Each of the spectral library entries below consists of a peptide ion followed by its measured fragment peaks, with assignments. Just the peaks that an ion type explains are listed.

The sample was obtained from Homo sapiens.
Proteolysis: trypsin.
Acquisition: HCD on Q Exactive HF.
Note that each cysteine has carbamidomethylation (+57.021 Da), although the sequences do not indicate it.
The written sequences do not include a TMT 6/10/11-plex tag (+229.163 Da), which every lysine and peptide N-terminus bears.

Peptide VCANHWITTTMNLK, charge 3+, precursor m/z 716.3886
110.072|100 [imm H]
159.092|86 [imm W]
230.170|95 [intact tag]
301.243|6 [a1]
329.238|11 [b1]
376.276|52 [y1]
397.695|4 [b5-NH3(2+)]
406.208|39 [b5(2+)]
489.269|10 [b2]
489.360|14 [y2]
499.248|12 [b6(2+)]
532.312|5 [a3]
555.790|6 [b7(2+)]
560.307|15 [b3]
603.403|18 [y3]
646.354|14 [a4]
674.349|95 [b4]
734.443|13 [y4]
783.413|22 [a5]
794.382|10 [b5-NH3]
811.408|44 [b5]
835.492|11 [y5]
936.540|8 [y6]
1037.586|12 [y7]
1150.668|5 [y8]
Posterior probability: 0.99

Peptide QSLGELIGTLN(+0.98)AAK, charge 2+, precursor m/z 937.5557
187.071|3 [GE internal]
230.170|90 [intact tag]
300.155|6 [LGE internal]
330.234|22 [a1]
358.229|39 [b1]
376.276|44 [y1]
387.187|3 [SLGE internal]
417.266|9 [a2]
427.250|6 [b2-H2O]
445.261|35 [b2]
447.313|25 [y2]
518.350|100 [y3]
530.350|12 [a3]
540.335|4 [b3-H2O]
558.345|15 [b3]
587.373|4 [a4]
615.366|21 [b4]
616.350|4 [y4-NH3]
633.377|31 [y4]
716.414|21 [a5]
727.382|2 [b5-NH3]
744.409|69 [b5]
746.461|7 [y5]
829.498|9 [y6-H2O]
839.482|2 [b6-H2O]
847.508|3 [y6]
857.493|37 [b6]
886.520|2 [y7-H2O]
904.530|12 [y7]
942.582|3 [a7]
970.577|14 [b7]
1017.615|4 [y8]
1027.599|8 [b8]
1100.651|3 [a9]
1110.634|3 [b9-H2O]
1128.647|4 [b9]
1356.759|6 [b11]
Posterior probability: 0.99

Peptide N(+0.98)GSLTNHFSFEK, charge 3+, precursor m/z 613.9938
110.072|100 [imm H]
120.081|25 [imm F]
230.170|46 [intact tag]
257.140|3 [HF-CO internal]
285.135|4 [HF internal]
345.197|4 [b1]
376.276|35 [y1]
461.255|4 [a3]
489.251|18 [b3]
505.318|10 [y2]
574.342|6 [a4]
602.335|14 [b4]
652.387|10 [y3]
675.387|4 [a5]
685.371|9 [b5-H2O]
703.382|15 [b5]
739.419|26 [y4]
789.430|7 [a6]
799.415|6 [b6-H2O]
817.425|38 [b6]
886.487|10 [y5]
Posterior probability: 0.99

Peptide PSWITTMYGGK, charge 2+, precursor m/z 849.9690
136.076|6 [imm Y]
159.092|8 [imm W]
230.170|100 [intact tag]
376.276|17 [y1]
386.260|11 [a2]
396.245|4 [b2-H2O]
414.255|24 [b2]
433.297|10 [y2]
490.318|16 [y3]
572.340|25 [a3]
582.323|9 [b3-H2O]
600.335|25 [b3]
653.382|15 [y4]
685.423|7 [a4]
713.419|15 [b4]
784.422|10 [y5]
786.473|2 [a5]
796.457|3 [b5-H2O]
814.468|9 [b5]
885.470|8 [y6]
897.502|7 [b6-H2O]
915.515|9 [b6]
986.518|16 [y7]
1018.557|3 [a7]
1028.545|3 [b7-H2O]
1046.559|3 [b7]
1099.606|6 [y8]
1209.621|4 [b8]
Posterior probability: 0.99